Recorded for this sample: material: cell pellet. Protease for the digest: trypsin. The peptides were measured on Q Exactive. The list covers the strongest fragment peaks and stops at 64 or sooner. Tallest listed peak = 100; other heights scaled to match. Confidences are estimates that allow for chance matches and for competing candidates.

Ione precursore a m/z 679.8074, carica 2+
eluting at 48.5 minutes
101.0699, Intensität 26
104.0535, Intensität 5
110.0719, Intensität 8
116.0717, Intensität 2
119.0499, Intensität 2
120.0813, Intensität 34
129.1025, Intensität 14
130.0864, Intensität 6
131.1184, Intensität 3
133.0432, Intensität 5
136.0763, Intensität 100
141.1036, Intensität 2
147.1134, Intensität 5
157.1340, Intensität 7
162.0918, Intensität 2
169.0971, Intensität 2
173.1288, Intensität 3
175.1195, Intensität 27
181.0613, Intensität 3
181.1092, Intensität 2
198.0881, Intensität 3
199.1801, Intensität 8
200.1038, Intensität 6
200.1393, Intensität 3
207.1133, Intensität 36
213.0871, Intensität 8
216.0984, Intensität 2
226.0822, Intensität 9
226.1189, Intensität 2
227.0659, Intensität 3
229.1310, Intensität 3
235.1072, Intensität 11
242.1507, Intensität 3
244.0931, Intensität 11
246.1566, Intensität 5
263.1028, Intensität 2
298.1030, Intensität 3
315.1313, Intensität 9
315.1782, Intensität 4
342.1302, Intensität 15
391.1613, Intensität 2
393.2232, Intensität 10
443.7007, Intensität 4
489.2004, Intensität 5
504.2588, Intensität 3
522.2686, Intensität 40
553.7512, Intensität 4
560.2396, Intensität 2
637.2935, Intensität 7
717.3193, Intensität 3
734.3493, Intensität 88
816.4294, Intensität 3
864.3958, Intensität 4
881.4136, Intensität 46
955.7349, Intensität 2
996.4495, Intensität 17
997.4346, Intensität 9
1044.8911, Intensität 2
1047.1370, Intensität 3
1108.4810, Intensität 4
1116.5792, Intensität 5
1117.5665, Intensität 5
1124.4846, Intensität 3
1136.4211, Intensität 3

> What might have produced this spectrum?
YAQDFPDEFAR (99%)

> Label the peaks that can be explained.
101.0699 = imm. Q, 120.0813 = imm. F, 136.0763 = imm. Y, 175.1195 = y1, 200.1038 = int(AQ), 207.1133 = a2, 213.0871 = int(PD), 216.0984 = int(QD-CO), 229.1310 = y2-NH3, 235.1072 = b2, 244.0931 = int(QD), 246.1566 = y2, 263.1028 = int(DF), 315.1313 = int(AQD), 342.1302 = int(PDE), 391.1613 = int(QDF), 393.2232 = y3, 489.2004 = int(FPDE), 504.2588 = y4-H2O, 522.2686 = y4, 553.7512 = y9-H2O++, 560.2396 = int(PDEFA), 637.2935 = y5, 717.3193 = y6-NH3, 734.3493 = y6, 864.3958 = y7-NH3, 881.4136 = y7, 996.4495 = y8, 1124.4846 = y9

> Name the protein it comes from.
3-oxo-5-alpha-steroid 4-dehydrogenase 1 (HMPREF9195_01113, A0AA87NSE5, Treponema medium), residues 234 to 244.

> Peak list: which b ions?
b2.